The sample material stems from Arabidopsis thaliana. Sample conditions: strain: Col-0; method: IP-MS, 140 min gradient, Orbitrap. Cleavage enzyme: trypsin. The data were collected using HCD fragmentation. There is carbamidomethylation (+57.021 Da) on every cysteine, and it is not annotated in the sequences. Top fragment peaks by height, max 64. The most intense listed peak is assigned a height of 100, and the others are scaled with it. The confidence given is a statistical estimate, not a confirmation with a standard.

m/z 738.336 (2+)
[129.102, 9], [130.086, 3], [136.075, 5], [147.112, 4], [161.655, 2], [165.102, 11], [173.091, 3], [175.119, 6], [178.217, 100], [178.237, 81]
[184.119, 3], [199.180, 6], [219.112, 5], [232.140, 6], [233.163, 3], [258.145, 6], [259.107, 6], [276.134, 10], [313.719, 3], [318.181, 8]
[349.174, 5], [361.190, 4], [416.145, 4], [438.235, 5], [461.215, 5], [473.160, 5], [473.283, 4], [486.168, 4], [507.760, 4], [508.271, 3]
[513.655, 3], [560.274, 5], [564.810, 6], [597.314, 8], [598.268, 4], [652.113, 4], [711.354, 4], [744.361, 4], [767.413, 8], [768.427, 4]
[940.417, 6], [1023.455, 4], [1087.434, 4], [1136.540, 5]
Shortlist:
  FQLM(ox)NDLCYQK (about even, 45%)
  FQLM(ox)NDICYQK (about even, 45%)
Peak identities, taking the likeliest candidate:
[129.102, 9] (y1-H2O), [130.086, 3] (y1-NH3), [136.075, 5] (imm. Y), [147.112, 4] (y1), [161.655, 2] (n/a), [165.102, 11] (n/a), [173.091, 3] (n/a), [175.119, 6] (n/a), [178.217, 100] (n/a), [178.237, 81] (n/a)
[184.119, 3] (n/a), [199.180, 6] (n/a), [219.112, 5] (n/a), [232.140, 6] (n/a), [233.163, 3] (n/a), [258.145, 6] (y2-NH3), [259.107, 6] (b2-NH3), [276.134, 10] (b2), [313.719, 3] (n/a), [318.181, 8] (n/a)
[349.174, 5] (n/a), [361.190, 4] (n/a), [416.145, 4] (n/a), [438.235, 5] (y3), [461.215, 5] (n/a), [473.160, 5] (n/a), [473.283, 4] (n/a), [486.168, 4] (n/a), [507.760, 4] (n/a), [508.271, 3] (n/a)
[513.655, 3] (n/a), [560.274, 5] (n/a), [564.810, 6] (n/a), [597.314, 8] (n/a), [598.268, 4] (y4), [652.113, 4] (n/a), [711.354, 4] (y5), [744.361, 4] (n/a), [767.413, 8] (n/a), [768.427, 4] (n/a)
[940.417, 6] (y7), [1023.455, 4] (y8-CH4SO), [1087.434, 4] (n/a), [1136.540, 5] (y9-CH4SO)